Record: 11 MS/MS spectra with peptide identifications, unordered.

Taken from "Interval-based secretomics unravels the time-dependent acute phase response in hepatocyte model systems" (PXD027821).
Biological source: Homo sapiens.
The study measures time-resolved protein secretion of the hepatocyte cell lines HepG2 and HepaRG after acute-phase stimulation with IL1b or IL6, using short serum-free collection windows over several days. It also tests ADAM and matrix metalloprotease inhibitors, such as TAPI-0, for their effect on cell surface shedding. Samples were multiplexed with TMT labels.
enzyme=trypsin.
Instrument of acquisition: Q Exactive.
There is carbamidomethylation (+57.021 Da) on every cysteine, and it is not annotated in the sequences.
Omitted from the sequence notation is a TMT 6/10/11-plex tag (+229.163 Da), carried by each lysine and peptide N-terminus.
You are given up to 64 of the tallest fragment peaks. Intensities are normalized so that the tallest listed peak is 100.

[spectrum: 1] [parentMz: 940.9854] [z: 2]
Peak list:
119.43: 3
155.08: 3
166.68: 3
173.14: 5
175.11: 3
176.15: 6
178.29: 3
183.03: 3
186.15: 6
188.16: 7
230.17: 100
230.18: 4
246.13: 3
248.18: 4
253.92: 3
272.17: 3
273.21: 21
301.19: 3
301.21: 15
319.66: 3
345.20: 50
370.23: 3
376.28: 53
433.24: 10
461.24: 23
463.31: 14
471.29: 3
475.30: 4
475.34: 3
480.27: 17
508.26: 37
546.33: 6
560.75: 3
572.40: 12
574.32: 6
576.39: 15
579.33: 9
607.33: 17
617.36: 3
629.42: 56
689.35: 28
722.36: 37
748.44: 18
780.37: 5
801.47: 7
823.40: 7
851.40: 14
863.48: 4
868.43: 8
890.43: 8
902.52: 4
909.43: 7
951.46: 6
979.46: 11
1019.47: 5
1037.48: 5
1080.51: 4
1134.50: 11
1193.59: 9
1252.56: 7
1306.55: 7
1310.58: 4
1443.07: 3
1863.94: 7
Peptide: DYVDEQTGDGPVK
Estimated probability: 0.99
Modified residues: only the fixed ones
Molecular formula: C76[13C]8H131N17[15N]2O29
Calculated mass: 1879.9569 Da
Bonds covered: 11 of 12
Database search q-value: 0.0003
Measured neutral mass: 1879.956 Da
Annotation:
230.17  cleaved tag
629.42  y4
376.28  y1
345.20  b1
508.26  b2
722.36  b4
607.33  b3
480.27  a2
851.40  b5
572.40  y3
979.46  b6
579.33  a3
801.47  y6
823.40  a5
1252.56  b9
902.52  y7
1080.51  b7
475.34  y2

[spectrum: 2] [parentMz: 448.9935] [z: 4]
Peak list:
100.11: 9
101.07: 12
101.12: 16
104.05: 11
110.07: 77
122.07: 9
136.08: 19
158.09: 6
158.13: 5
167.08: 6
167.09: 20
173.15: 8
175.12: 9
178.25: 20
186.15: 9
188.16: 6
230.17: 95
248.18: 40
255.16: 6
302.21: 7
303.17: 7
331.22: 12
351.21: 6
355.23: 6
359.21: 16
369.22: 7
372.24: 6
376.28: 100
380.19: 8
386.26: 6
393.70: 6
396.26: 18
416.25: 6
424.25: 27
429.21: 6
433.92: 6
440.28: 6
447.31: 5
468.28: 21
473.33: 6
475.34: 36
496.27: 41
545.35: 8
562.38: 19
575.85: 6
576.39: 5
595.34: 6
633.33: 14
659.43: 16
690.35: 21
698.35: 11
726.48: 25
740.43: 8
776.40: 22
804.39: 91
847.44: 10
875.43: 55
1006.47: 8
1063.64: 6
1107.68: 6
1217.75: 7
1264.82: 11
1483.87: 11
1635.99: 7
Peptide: EHHGNAMQPSVK
Estimated probability: 0.99
Modified residues: only the fixed ones
Molecular formula: C71[13C]8H127N21[15N]2O22S
Calculated mass: 1791.9456 Da
Bonds covered: 11 of 11
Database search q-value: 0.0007
Measured neutral mass: 1791.945 Da
Annotation:
376.28  y1
230.17  cleaved tag
804.39  b5
110.07  imm. H
875.43  b6
496.27  b2
475.34  y2
776.40  a5
468.28  a2
690.35  b4
562.38  y3
359.21  b1
659.43  y4
633.33  b3
101.07  imm. Q
331.22  a1
104.05  imm. M
847.44  a6
1006.47  b7
545.35  y3-NH3
393.70  b5-H2O++
429.21  b6-H2O++

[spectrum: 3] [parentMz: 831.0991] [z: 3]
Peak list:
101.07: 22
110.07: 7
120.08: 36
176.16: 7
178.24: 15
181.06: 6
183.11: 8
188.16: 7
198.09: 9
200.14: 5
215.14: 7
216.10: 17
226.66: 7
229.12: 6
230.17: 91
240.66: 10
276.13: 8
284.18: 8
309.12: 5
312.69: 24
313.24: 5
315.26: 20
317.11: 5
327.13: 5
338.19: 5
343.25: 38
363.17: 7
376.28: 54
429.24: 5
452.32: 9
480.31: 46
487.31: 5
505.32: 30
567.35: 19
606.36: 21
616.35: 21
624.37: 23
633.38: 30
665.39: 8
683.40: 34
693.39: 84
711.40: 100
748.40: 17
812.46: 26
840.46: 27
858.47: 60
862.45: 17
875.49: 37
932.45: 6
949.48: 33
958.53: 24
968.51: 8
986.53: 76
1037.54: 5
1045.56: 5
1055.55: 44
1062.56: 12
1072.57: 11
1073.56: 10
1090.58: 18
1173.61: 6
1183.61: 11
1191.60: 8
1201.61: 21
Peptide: IHSGSFQSQVELSNDQEK
Estimated probability: 0.99
Modified residues: only the fixed ones
Molecular formula: C101[13C]8H173N27[15N]2O37
Calculated mass: 2490.2756 Da
Bonds covered: 17 of 17
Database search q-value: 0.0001
Measured neutral mass: 2490.275 Da
Annotation:
711.40  b5
230.17  cleaved tag
693.39  b5-H2O
986.53  b7
858.47  b6
376.28  y1
480.31  b2
1055.55  b8-H2O
343.25  b1
120.08  imm. F
683.40  a5
949.48  y6
633.38  y3
505.32  y2
840.46  b6-H2O
958.53  a7
312.69  b4++
624.37  b4
101.07  imm. Q
606.36  b4-H2O
1201.61  b9
616.35  y3-NH3
315.26  a1
567.35  b3
216.10  internal QS
748.40  y4
862.45  y5
1062.56  y7
1183.61  b9-H2O
240.66  b2++
1073.56  b8
198.09  internal QS-H2O
452.32  a2
1191.60  y8
284.18  b3++
968.51  b7-H2O
276.13  internal FQ
110.07  imm. H
363.17  internal SFQ
229.12  internal VE
932.45  y6-NH3
487.31  y2-H2O
1045.56  a8
317.11  internal SND

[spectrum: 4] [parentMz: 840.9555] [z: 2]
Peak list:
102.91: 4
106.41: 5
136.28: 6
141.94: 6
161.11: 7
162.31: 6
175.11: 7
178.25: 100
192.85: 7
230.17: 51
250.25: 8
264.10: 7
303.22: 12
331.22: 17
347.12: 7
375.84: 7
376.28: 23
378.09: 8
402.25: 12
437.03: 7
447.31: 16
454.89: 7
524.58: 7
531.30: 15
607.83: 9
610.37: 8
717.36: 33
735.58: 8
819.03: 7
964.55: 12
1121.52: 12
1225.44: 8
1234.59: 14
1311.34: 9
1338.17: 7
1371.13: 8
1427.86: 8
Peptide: TAEADTSSELAK
Estimated probability: 0.99
Modified residues: only the fixed ones
Molecular formula: C65[13C]8H123N15[15N]2O27
Calculated mass: 1679.8983 Da
Bonds covered: 7 of 11
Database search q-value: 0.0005
Measured neutral mass: 1679.896 Da
Annotation:
230.17  cleaved tag
717.36  b5
376.28  y1
331.22  b1
447.31  y2
531.30  b3
1234.59  b10
1121.52  b9
964.55  y7
303.22  a1
402.25  b2

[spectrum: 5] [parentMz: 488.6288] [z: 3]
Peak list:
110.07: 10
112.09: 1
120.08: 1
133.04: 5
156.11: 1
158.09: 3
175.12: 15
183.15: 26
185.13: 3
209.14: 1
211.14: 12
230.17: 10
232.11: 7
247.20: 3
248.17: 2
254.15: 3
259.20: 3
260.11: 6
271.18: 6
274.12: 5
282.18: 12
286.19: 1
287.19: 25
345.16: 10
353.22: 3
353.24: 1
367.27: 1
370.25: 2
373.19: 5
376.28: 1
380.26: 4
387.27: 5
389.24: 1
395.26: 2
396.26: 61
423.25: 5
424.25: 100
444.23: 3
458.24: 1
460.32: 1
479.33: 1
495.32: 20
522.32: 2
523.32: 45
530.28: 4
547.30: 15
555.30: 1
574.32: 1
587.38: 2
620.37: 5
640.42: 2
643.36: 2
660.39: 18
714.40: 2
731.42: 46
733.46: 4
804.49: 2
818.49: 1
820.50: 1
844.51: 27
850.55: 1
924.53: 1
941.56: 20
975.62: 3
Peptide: GHVPLALCVLR
Estimated probability: 0.99
Modified residues: only the fixed ones
Molecular formula: C63[13C]4H115N18[15N]O15S
Calculated mass: 1462.8645 Da
Bonds covered: 9 of 10
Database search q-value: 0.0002
Measured neutral mass: 1462.865 Da
Annotation:
424.25  b2
396.26  a2
731.42  y6
523.32  b3
844.51  y7
183.15  internal PL-CO
287.19  b1
941.56  y8
495.32  a3
660.39  y5
175.12  y1
547.30  y4
282.18  internal PLA
211.14  internal PL
110.07  imm. H
230.17  cleaved tag
345.16  internal ALC
232.11  internal CV-CO
260.11  internal CV
271.18  y2-NH3
373.19  internal LCV
133.04  imm. C(cam)
274.12  internal LC
387.27  y3
620.37  b4
733.46  b5
530.28  y4-NH3
444.23  internal ALCV
259.20  a1
158.09  y1-NH3
185.13  internal LA
370.25  y3-NH3
714.40  y6-NH3
804.49  b6
643.36  y5-NH3
555.30  internal PLALC
924.53  y8-NH3
458.24  internal LALC
112.09  imm. R-NH3

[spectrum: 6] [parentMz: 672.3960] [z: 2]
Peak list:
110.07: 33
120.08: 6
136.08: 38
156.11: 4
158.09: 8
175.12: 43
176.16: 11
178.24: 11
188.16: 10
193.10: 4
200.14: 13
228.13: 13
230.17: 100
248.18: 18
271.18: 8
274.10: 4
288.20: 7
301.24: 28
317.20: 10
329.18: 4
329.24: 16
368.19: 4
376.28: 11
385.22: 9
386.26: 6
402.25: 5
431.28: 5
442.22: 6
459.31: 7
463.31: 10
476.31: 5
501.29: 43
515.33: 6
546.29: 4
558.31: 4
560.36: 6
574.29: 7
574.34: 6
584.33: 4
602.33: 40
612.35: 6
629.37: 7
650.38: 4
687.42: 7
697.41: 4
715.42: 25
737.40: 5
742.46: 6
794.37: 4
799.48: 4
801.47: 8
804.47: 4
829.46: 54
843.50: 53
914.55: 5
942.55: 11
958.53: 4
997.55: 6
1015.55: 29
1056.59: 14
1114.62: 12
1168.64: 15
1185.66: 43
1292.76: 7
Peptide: VGDTLNLNLR
Estimated probability: 0.99
Modified residues: only the fixed ones
Molecular formula: C55[13C]4H103N16[15N]O18
Calculated mass: 1342.7772 Da
Bonds covered: 9 of 9
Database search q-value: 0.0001
Measured neutral mass: 1342.777 Da
Annotation:
230.17  cleaved tag
829.46  b6
843.50  y7
501.29  b3
175.12  y1
602.33  b4
1015.55  y9
301.24  a1
715.42  b5
329.24  b1
1056.59  b8
228.13  internal LN
200.14  internal LN-CO
942.55  b7
385.22  y3-NH3
158.09  y1-NH3
801.47  a6
271.18  y2-NH3
687.42  a5
629.37  y5
288.20  y2
612.35  y5-NH3
386.26  b2
742.46  y6
574.34  a4
515.33  y4
997.55  y9-H2O
402.25  y3
914.55  a7
584.33  b4-H2O
958.53  y8
329.18  internal TLN
697.41  b5-H2O
274.10  internal GDT

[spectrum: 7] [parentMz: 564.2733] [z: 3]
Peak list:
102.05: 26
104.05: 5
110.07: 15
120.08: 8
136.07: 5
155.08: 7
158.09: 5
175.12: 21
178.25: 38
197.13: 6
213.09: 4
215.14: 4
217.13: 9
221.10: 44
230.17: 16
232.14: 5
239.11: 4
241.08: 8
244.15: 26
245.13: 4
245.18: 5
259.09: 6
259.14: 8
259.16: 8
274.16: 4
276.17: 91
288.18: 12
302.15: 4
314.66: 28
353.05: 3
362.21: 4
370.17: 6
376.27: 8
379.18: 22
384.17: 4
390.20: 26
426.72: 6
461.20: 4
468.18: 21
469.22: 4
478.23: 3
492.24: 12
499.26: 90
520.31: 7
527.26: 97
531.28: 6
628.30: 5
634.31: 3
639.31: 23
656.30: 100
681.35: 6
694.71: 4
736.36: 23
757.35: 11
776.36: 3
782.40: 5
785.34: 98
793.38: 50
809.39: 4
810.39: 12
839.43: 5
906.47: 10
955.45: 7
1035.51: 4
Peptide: CHEEIGPFTDTR
Estimated probability: 0.99
Modified residues: only the fixed ones
Molecular formula: C69[13C]4H112N19[15N]O24S
Calculated mass: 1689.7984 Da
Bonds covered: 10 of 11
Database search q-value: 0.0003
Measured neutral mass: 1689.798 Da
Annotation:
656.30  b3
785.34  b4
527.26  b2
276.17  y2
499.26  a2
793.38  y7
102.05  imm. E
390.20  b1
639.31  y5
736.36  y6
175.12  y1
230.17  cleaved tag
110.07  imm. H
492.24  y4
757.35  a4
906.47  y8
217.13  internal PF-CO
241.08  internal EE-H2O
120.08  imm. F
259.14  y2-NH3
955.45  b6
259.09  internal EE
628.30  a3
1035.51  y9
362.21  a1
245.13  internal PF
384.17  b4-H2O++
302.15  internal GPF
461.20  internal PFTD
469.22  b6-H2O++
776.36  y7-NH3
478.23  b6++

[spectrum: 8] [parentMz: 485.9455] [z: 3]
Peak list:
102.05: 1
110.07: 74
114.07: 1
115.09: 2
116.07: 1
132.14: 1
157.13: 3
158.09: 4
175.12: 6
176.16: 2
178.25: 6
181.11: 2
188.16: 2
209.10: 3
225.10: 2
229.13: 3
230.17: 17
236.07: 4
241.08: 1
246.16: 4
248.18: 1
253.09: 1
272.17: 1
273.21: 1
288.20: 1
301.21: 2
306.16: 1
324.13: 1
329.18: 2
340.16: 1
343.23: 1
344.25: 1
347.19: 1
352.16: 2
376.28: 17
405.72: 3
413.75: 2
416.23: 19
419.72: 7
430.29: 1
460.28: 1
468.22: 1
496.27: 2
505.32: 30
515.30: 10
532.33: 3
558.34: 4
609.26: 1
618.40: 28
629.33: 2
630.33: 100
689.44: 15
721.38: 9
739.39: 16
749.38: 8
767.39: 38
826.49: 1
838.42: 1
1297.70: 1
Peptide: ADVDHAIEK
Estimated probability: 0.99
Modified residues: only the fixed ones
Molecular formula: C58[13C]8H108N14[15N]2O20
Calculated mass: 1454.8135 Da
Bonds covered: 8 of 8
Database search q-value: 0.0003
Measured neutral mass: 1454.815 Da
Annotation:
630.33  b4
110.07  imm. H
767.39  b5
505.32  y2
618.40  y3
416.23  b2
230.17  cleaved tag
376.28  y1
739.39  a5
689.44  y4
515.30  b3
749.38  b5-H2O
419.72  b6++
209.10  internal HA
301.21  b1
225.10  internal DH-CO
181.11  internal HA-CO
352.16  internal VDH
413.75  y5++
253.09  internal DH
324.13  internal DHA
838.42  b6
273.21  a1
102.05  imm. E
826.49  y5

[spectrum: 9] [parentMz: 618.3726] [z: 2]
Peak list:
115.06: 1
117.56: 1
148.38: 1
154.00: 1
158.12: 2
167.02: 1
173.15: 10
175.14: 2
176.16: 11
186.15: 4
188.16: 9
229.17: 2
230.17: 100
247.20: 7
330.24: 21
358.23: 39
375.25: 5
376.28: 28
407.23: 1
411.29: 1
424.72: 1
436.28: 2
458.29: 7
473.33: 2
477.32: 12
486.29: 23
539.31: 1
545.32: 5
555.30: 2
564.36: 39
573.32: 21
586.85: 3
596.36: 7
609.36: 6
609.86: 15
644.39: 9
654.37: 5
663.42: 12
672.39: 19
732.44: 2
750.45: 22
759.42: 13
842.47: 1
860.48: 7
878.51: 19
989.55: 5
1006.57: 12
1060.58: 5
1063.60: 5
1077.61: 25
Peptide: QQSVSTK
Estimated probability: 0.99
Modified residues: only the fixed ones
Molecular formula: C47[13C]8H96N12[15N]2O17
Calculated mass: 1234.7287 Da
Bonds covered: 6 of 6
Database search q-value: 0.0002
Measured neutral mass: 1234.731 Da
Annotation:
230.17  cleaved tag
358.23  b1
564.36  y3
376.28  y1
486.29  b2
750.45  y5
573.32  b3
330.24  a1
672.39  b4
878.51  y6
609.86  prec-NH3++
759.42  b5
477.32  y2
663.42  y4
644.39  a4
458.29  a2
609.36  prec-H2O++
545.32  a3
654.37  b4-H2O

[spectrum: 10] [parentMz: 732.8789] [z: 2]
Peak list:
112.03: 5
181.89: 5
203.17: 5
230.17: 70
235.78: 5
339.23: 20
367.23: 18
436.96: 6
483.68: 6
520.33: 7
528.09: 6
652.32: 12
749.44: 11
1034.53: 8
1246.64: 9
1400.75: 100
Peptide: HSM(ox)DQTGSK
Estimated probability: 0.90
Modified residues: oxidation on M3
Molecular formula: C54[13C]8H103N15[15N]2O21S
Calculated mass: 1463.7444 Da
Bonds covered: 3 of 8
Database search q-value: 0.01
Measured neutral mass: 1463.743 Da
Annotation:
230.17  cleaved tag
339.23  a1
367.23  b1
652.32  b4-CH4SO
749.44  y5
1034.53  y8-CH4SO
520.33  y3

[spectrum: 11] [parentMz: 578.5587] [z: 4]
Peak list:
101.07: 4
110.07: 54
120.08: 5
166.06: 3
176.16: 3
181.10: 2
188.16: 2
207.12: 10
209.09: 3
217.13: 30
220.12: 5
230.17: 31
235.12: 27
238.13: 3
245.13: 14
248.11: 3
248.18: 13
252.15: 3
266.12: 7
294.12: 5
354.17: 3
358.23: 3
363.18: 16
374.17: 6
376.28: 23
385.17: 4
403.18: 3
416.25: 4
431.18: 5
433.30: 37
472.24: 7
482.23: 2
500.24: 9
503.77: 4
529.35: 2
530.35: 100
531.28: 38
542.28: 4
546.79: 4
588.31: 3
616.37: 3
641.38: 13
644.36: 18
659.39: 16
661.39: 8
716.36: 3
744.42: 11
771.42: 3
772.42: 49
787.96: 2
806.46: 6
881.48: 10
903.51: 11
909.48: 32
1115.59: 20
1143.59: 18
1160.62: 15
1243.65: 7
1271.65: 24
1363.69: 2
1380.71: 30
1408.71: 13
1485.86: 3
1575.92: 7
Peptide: WDLQHPHQHPFEPGK
Estimated probability: 0.99
Modified residues: only the fixed ones
Molecular formula: C102[13C]8H157N27[15N]2O26
Calculated mass: 2310.2064 Da
Bonds covered: 14 of 14
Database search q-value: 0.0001
Measured neutral mass: 2310.206 Da
Annotation:
530.35  y3
110.07  imm. H
772.42  b4
531.28  b2
433.30  y2
909.48  b5
230.17  cleaved tag
217.13  internal PF-CO
1380.71  a9
235.12  internal HP
1271.65  b8
376.28  y1
1115.59  a7
644.36  b3
1143.59  b7
659.39  y4
363.18  internal QHP
245.13  internal PF
1408.71  b9
641.38  y4-H2O
744.42  a4
903.51  y6
207.12  internal HP-CO
881.48  a5
500.24  internal QHPH
1243.65  a8
266.12  internal QH
374.17  internal PFE
806.46  y5
120.08  imm. F
416.25  b1
503.77  b6++
101.07  imm. Q
616.37  a3
238.13  internal QH-CO
403.18  internal HQH